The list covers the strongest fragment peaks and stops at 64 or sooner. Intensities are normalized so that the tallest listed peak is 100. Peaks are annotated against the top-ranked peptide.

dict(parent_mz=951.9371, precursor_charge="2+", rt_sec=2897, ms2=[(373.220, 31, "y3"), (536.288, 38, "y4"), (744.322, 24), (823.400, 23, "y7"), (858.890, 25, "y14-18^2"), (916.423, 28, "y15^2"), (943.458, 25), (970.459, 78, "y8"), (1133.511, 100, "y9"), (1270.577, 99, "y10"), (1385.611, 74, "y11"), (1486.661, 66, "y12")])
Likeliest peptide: APTFTDHYFTGEYPTR (99%)
Modified residues: none; Monoisotopic mass: 1901.8584 Da; Cleavages seen: 9 of 15

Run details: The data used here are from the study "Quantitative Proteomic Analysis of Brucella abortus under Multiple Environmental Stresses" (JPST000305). Organism: Brucella abortus. Sample details: strain: 104-M; material: cells. The digesting enzyme was trypsin. The peptides were measured on Q Exactive.